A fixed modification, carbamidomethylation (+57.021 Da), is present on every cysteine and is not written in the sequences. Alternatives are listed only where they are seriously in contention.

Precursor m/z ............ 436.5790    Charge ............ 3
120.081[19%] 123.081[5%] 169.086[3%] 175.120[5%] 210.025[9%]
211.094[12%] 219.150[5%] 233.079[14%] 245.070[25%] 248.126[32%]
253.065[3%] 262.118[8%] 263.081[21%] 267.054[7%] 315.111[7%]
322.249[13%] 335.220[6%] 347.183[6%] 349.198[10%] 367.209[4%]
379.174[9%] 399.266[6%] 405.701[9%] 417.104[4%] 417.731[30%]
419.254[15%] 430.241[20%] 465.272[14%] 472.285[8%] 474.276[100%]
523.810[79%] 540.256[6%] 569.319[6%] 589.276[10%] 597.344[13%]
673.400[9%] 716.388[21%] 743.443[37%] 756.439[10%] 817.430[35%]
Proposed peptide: GGFVLTFRPASR, 99%
Mass error: +0.4 ppm
Bond coverage: 6 of 11
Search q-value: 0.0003
Source protein: Protein kinase domain-containing protein (CHLRE_09g393650v5, A0A2K3DDD0)
Position in protein: 356-367
Species: Chlamydomonas reinhardtii
Fragment assignments: 120.081: Imm-F | 175.120: y1 | 262.118: b3 | 367.209: y6++ | 417.731: y7++ | 430.241: y4 | 465.272: y8-H2O++ | 474.276: b5 | 523.810: y9++ | 569.319: y5-NH3 | 597.344: y10++ | 716.388: y6-NH3 | 817.430: y7-NH3

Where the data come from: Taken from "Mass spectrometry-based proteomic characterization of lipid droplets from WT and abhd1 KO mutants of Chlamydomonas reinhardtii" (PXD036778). The sample analysed here came from Chlamydomonas reinhardtii. Sample conditions: material: isolated lipid droplets; treatment: nitrogen starvation; genotype: abhd1-2 knockout. The peptides result from digestion with trypsin. The peptides were measured on Q Exactive HF.